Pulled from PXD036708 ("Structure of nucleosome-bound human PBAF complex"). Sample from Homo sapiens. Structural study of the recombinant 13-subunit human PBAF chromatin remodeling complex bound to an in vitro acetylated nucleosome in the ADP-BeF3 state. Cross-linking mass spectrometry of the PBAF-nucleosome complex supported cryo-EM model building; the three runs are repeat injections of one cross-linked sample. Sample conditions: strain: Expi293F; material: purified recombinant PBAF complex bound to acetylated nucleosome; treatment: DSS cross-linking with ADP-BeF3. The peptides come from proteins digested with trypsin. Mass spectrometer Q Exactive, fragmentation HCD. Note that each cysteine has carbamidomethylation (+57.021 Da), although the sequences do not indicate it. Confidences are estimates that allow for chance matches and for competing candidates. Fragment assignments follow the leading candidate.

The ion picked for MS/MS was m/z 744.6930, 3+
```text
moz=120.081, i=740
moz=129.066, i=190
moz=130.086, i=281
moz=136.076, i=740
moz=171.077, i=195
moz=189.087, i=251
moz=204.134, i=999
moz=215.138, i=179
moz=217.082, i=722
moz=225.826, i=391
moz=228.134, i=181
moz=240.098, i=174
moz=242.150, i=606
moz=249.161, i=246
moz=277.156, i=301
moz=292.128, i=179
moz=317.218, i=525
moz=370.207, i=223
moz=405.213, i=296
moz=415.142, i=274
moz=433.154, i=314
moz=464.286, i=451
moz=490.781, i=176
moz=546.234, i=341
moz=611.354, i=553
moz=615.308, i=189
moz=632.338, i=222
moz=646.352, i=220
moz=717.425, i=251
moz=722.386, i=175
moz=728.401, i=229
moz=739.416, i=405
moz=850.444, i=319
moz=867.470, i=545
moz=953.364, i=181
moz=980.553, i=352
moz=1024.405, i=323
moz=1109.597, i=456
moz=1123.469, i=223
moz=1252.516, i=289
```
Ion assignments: -
First choice: no reliable match
Neutral mass: 2231.057 Da